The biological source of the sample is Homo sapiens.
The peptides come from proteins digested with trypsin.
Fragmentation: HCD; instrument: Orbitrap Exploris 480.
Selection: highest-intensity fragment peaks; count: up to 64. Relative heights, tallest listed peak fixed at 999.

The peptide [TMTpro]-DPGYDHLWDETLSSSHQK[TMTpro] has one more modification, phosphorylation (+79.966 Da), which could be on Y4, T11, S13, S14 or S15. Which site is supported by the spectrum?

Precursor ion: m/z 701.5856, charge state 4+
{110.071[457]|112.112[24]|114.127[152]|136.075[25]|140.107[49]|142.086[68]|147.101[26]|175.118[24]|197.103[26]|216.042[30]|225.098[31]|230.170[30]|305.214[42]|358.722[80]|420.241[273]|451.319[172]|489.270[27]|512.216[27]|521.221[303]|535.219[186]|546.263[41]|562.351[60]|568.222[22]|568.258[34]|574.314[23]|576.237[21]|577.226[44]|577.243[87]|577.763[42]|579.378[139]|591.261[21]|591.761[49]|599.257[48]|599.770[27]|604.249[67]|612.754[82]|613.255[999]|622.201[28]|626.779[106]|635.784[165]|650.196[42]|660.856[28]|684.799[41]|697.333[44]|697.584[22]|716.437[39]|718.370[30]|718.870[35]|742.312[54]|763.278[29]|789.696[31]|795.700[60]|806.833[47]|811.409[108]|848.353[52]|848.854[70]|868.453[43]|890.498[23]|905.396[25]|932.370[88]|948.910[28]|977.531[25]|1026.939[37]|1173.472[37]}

Answer: Y4 ([TMTpro]-DPGY[Phospho]DHLWDETLSSSHQK[TMTpro]). A modification at Y4 accounts for b6 2+ at 535.219, y11 2+ at 811.409 and b5 at 932.370, whereas one at T11 does not. The modification must be on Y4, not on S13, to fit b6 2+ at 535.219, y11 2+ at 811.409 and b5 at 932.370. Compatible with b6 2+ at 535.219, y11 2+ at 811.409 and b5 at 932.370: Y4. Not compatible: S14.

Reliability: 0.99
Explained peaks:
110.071 → imm. H
136.075 → imm. Y
216.042 → imm. Y(ph)
305.214 → tag ion
358.722 → y3 2+
420.241 → b1
451.319 → y1
489.270 → y6 2+
535.219 → b6 2+
562.351 → y2-NH3
574.314 → b3
579.378 → y2
591.761 → b7 2+
650.196 → int(PGY[Phospho]DH)
660.856 → y9 2+
684.799 → b8 2+
697.333 → prec-NH3 4+
697.584 → prec-NH3 4+ isotope
716.437 → y3
718.370 → y10 2+
718.870 → y10 2+ isotope
742.312 → b9 2+
763.278 → int(PGY[Phospho]DHL)
806.833 → b10 2+
811.409 → y11 2+
848.353 → b11-H2O 2+
848.854 → b11-H2O 2+ isotope
890.498 → y5
932.370 → b5
977.531 → y6